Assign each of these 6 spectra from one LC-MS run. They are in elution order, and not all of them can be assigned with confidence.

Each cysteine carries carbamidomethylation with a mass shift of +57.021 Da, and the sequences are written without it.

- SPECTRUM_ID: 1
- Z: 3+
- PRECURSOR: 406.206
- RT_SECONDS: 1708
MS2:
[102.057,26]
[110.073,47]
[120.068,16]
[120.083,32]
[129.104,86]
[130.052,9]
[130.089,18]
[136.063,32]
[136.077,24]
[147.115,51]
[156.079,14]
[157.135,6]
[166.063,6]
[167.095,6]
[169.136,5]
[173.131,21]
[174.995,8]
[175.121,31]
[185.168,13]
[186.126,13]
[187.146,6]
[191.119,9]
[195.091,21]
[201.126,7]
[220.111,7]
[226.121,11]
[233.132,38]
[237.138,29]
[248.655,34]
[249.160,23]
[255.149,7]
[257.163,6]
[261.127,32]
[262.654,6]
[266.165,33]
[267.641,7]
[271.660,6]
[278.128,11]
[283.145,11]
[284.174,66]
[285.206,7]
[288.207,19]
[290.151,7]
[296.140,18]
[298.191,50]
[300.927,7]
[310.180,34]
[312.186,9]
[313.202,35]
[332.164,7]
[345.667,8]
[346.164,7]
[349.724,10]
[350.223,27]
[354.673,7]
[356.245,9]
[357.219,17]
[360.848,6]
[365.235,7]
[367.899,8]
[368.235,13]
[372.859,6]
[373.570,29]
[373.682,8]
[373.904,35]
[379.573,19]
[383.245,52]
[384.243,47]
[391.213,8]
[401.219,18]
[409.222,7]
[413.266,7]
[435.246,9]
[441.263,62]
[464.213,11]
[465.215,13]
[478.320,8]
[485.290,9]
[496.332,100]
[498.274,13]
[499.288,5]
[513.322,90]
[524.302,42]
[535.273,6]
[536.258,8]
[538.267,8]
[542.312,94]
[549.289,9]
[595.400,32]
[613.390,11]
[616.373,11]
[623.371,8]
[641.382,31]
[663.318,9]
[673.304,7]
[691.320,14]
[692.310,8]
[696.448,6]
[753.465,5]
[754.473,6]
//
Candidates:
#1 GHTLEENM(ox)LR with an M+1 precursor (0.90)
Molecular formula: C49H82N16O18S | Theoretical neutral mass: 1214.5714 Da | Source protein: acetyl-CoA carboxytransferase (RAK27_06100, A0AAW9JSG3)
Assignments: 102.057 -> E immonium, 110.073 -> H immonium, 167.095 -> a2, 175.121 -> y1, 195.091 -> b2, 278.128 -> b3-H2O, 288.207 -> y2, 296.140 -> b3, 391.213 -> b4-H2O, 409.222 -> b4, 435.246 -> y3, 485.290 -> y4-CH4SO, 538.267 -> b5, 549.289 -> y4

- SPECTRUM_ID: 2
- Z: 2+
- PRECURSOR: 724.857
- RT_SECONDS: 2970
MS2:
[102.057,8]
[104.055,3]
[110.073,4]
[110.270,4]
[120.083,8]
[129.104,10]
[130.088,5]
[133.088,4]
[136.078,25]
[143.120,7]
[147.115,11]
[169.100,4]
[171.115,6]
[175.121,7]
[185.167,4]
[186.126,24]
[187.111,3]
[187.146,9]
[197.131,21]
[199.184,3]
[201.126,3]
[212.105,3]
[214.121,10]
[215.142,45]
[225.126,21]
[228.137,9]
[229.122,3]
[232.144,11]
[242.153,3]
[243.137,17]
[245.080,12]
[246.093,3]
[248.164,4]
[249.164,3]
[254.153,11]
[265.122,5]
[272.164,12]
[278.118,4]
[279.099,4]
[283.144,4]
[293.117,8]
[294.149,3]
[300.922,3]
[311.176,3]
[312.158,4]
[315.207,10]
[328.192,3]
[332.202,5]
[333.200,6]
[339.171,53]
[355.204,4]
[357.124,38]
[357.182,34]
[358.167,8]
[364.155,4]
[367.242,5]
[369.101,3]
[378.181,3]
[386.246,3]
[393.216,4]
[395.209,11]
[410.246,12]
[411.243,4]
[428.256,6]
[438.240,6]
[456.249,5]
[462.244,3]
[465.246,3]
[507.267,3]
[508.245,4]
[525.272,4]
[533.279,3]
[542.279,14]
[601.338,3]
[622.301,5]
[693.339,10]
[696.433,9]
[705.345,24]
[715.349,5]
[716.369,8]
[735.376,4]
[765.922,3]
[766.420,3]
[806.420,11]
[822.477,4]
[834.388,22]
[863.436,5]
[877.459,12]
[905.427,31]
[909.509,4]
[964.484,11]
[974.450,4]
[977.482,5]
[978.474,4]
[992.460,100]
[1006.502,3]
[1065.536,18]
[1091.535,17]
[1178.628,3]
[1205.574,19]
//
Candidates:
#1 ELNVSAEYFYGR with an M+1 precursor (0.99)
Molecular formula: C66H94N16O21 | Theoretical neutral mass: 1446.6779 Da | Source protein: DUF3284 domain-containing protein (RAK27_08280, A0AAW9JQB2)
Assignments: 102.057 -> a1, 120.083 -> F immonium, 136.078 -> Y immonium, 169.100 -> int VS-H2O, 175.121 -> y1, 186.126 -> int NV-CO, 187.111 -> int VS, 214.121 -> int NV, 215.142 -> a2, 225.126 -> b2-H2O, 228.137 -> int LN, 232.144 -> y2, 243.137 -> b2, 265.122 -> int EY-CO, 293.117 -> int EY, 339.171 -> b3-H2O, 357.182 -> b3, 364.155 -> int AEY, 378.181 -> y3-NH3, 395.209 -> y3, 428.256 -> a4, 438.240 -> b4-H2O, 456.249 -> b4, 525.272 -> b5-H2O, 542.279 -> y4, 705.345 -> y5, 715.349 -> parent-H2O++, 834.388 -> y6, 905.427 -> y7, 974.450 -> y8-H2O, 992.460 -> y8, 1091.535 -> y9, 1205.574 -> y10

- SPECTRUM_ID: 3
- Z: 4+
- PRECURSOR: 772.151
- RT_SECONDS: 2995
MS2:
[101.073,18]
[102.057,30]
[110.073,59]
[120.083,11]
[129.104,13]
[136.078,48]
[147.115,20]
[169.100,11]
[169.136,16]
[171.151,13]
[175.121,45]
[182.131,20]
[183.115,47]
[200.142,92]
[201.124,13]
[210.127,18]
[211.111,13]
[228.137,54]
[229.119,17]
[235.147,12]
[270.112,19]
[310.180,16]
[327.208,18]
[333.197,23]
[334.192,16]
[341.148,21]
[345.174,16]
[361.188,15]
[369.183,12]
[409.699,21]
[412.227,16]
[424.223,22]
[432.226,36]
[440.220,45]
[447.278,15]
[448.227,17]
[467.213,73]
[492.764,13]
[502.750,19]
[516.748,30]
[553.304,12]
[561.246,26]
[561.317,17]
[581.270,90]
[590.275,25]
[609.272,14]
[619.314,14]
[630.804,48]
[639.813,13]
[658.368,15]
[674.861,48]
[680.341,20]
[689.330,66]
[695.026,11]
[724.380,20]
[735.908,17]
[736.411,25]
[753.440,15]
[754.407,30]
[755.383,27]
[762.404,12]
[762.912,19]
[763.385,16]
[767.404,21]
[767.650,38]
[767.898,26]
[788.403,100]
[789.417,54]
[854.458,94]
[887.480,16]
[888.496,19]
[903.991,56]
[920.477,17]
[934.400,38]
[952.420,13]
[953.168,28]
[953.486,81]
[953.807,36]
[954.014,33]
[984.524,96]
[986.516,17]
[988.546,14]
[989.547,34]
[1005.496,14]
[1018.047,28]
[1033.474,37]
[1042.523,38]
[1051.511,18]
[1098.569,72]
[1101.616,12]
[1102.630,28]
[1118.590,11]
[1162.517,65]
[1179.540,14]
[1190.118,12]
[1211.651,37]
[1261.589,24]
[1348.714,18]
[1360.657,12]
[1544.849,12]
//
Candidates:
#1 QVVDKHEDVEVVYPVHLNPVVQEAADR with an M+1 precursor (0.50)
#2 anything else (0.50)
Assignments: 101.073 -> a1, 102.057 -> E immonium, 110.073 -> H immonium, 136.078 -> Y immonium, 175.121 -> y1, 200.142 -> a2, 201.124 -> int VE-CO, 210.127 -> b2-H2O, 211.111 -> b2-NH3, 228.137 -> b2, 229.119 -> int VE, 310.180 -> b3-NH3, 327.208 -> b3, 334.192 -> int PVH, 361.188 -> y3, 424.223 -> b4-H2O, 432.226 -> y4, 447.278 -> int PVHL, 492.764 -> y9++, 553.304 -> b5-NH3, 674.861 -> y12++, 689.330 -> y6, 767.404 -> parent-H2O++++, 767.650 -> parent-NH3++++, 767.898 -> parent-NH3++++ iso1, 788.403 -> y7, 854.458 -> y15++, 903.991 -> y16++, 953.168 -> y25+++, 984.524 -> y9, 1018.047 -> y18++, 1098.569 -> y10, 1211.651 -> y11, 1348.714 -> y12, 1544.849 -> y14

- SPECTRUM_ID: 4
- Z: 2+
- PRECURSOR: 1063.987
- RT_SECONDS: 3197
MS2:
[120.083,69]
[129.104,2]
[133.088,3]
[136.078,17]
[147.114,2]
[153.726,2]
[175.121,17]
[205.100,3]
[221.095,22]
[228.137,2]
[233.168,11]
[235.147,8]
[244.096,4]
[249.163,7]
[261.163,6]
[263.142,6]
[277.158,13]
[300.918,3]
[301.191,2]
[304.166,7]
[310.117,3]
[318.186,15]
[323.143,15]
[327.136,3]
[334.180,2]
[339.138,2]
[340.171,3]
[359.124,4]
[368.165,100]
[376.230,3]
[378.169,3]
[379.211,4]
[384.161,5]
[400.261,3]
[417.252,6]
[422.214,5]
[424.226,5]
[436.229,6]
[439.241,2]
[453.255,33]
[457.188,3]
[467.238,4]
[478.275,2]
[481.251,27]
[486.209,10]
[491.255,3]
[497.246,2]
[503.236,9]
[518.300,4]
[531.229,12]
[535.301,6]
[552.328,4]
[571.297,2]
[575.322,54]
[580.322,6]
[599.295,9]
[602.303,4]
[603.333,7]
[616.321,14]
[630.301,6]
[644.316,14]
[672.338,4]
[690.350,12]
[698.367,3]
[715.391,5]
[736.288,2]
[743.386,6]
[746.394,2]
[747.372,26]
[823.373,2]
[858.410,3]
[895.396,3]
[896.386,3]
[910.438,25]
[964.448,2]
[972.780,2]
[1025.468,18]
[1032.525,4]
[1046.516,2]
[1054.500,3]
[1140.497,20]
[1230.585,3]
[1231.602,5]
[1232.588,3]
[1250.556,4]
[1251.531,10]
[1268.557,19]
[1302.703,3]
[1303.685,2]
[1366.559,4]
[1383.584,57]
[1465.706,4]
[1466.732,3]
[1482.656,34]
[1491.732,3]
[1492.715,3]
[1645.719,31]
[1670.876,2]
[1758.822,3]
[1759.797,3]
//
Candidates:
#1 YGFIYVDQDDYGN(deam)GTLER with an M+1 precursor (0.90)
Molecular formula: C95H132N22O34 | Theoretical neutral mass: 2124.9276 Da | Source protein: 6-phospho-beta-glucosidase (RAK27_12910, A0AAW9K7Z4)
Assignments: 120.083 -> F immonium, 136.078 -> Y immonium, 175.121 -> y1, 205.100 -> int GF, 221.095 -> b2, 233.168 -> int FI-CO, 235.147 -> int YV-CO, 244.096 -> int DQ, 249.163 -> int IY-CO, 261.163 -> int FI, 263.142 -> int YV, 277.158 -> int IY, 304.166 -> y2, 318.186 -> int GFI, 340.171 -> a3, 359.124 -> int DQD, 368.165 -> b3, 376.230 -> int IYV, 378.169 -> int YVD, 417.252 -> y3, 424.226 -> int FIY, 453.255 -> a4, 481.251 -> b4, 491.255 -> int IYVD, 518.300 -> y4, 575.322 -> y5, 616.321 -> a5, 644.316 -> b5, 672.338 -> y6-H2O, 690.350 -> y6, 715.391 -> a6, 743.386 -> b6, 747.372 -> y7, 858.410 -> b7, 910.438 -> y8, 1025.468 -> y9, 1140.497 -> y10, 1250.556 -> y11-H2O, 1251.531 -> y11-NH3, 1268.557 -> y11, 1366.559 -> y12-NH3, 1383.584 -> y12, 1482.656 -> y13, 1645.719 -> y14

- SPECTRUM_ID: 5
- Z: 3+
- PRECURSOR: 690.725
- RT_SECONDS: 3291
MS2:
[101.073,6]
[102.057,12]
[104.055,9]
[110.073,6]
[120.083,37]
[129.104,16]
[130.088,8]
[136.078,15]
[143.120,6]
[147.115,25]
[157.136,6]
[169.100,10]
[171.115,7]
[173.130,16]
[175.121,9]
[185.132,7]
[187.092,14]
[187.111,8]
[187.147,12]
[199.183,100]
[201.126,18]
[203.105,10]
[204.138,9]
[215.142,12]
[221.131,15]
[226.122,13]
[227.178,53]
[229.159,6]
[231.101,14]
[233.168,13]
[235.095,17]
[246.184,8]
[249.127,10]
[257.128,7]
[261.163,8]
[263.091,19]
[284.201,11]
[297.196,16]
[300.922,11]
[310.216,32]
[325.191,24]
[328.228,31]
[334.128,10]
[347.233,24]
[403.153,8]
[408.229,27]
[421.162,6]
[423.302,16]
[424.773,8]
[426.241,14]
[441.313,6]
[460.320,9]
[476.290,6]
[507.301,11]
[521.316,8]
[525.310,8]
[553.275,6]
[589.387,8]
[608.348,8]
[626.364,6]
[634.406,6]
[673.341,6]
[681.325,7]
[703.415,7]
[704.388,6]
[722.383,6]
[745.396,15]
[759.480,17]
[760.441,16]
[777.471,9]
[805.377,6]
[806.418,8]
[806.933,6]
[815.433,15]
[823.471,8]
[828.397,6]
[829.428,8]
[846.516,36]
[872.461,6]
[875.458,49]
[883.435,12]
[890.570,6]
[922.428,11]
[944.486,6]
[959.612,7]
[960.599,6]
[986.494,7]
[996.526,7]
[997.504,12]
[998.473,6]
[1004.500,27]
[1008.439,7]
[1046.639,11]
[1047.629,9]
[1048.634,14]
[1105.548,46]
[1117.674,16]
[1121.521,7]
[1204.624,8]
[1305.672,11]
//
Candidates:
#1 IITIPAGVTVTEN(deam)GNEITVK (0.98)
Molecular formula: C91H156N22O32 | Theoretical neutral mass: 2069.1256 Da | Source protein: Large ribosomal subunit protein uL6 (rplF, A0AAW9K4H2)
Assignments: 102.057 -> E immonium, 129.104 -> y1-H2O, 130.088 -> y1-NH3, 147.115 -> y1, 199.183 -> a2, 226.122 -> int PAG, 227.178 -> b2, 229.159 -> y2-NH3, 246.184 -> y2, 310.216 -> b3-H2O, 325.191 -> int PAGV, 328.228 -> b3, 347.233 -> y3, 403.153 -> int TEN(deam)G, 423.302 -> b4-H2O, 426.241 -> int PAGVT, 441.313 -> b4, 460.320 -> y4, 525.310 -> int PAGVTV, 553.275 -> y10++, 703.415 -> y6, 722.383 -> y14-H2O++, 806.418 -> y16-H2O++, 815.433 -> y16++, 875.458 -> y8, 986.494 -> y9-H2O, 1004.500 -> y9, 1105.548 -> y10, 1204.624 -> y11, 1305.672 -> y12

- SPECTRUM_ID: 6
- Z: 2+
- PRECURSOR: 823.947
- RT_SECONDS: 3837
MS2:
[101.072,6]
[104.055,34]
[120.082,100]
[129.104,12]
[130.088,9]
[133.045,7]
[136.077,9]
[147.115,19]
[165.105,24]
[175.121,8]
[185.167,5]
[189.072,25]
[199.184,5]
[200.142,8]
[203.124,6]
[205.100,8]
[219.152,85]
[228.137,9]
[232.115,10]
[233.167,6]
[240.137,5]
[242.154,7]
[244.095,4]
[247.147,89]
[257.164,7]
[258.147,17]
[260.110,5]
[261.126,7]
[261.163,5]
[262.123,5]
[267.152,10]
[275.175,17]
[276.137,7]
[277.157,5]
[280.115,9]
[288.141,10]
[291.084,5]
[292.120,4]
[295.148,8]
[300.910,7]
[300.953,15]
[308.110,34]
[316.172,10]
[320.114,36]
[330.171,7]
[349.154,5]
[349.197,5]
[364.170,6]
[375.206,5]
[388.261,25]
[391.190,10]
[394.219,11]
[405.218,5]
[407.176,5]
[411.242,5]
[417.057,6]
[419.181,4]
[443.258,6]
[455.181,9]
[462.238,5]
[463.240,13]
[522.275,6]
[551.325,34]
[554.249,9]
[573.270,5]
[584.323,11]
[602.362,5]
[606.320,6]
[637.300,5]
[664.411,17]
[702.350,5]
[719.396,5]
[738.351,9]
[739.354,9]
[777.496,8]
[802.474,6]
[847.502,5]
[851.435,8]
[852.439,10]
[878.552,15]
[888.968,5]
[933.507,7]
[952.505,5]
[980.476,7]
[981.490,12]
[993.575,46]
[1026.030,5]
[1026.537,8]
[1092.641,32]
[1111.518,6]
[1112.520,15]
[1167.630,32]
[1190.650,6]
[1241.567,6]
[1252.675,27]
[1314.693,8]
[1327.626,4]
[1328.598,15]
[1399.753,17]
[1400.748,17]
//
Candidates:
#1 VFFCVDTLLYLQK with an M+1 precursor (0.99)
Molecular formula: C79H120N16O20S | Theoretical neutral mass: 1644.8586 Da | Source protein: DegV family protein (RAK27_07630, A0AAW9K2K2)
Assignments: 101.072 -> Q immonium, 120.082 -> F immonium, 129.104 -> y1-H2O, 130.088 -> y1-NH3, 133.045 -> C(cam) immonium, 136.077 -> Y immonium, 147.115 -> y1, 219.152 -> a2, 232.115 -> int CV-CO, 242.154 -> int LQ, 247.147 -> b2, 257.164 -> y2-H2O, 258.147 -> y2-NH3, 260.110 -> int CV, 267.152 -> int FF-CO, 275.175 -> y2, 277.157 -> int LY, 280.115 -> int FC-CO, 295.148 -> int FF, 308.110 -> int FC, 330.171 -> int DTL, 388.261 -> y3, 394.219 -> b3, 405.218 -> int YLQ, 443.258 -> int DTLL, 455.181 -> int FFC, 551.325 -> y4, 554.249 -> b4, 664.411 -> y5, 777.496 -> y6, 878.552 -> y7, 993.575 -> y8, 1092.641 -> y9, 1252.675 -> y10, 1399.753 -> y11, 1400.748 -> y11 iso1

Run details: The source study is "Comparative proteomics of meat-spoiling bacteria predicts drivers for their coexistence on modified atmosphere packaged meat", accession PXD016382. Sample details: material: bacterial cells; medium: meat simulation medium; time: exponential growth phase. Proteins were subjected to digestion with trypsin. Acquisition details: instrument Q Exactive HF-X, fragmentation HCD.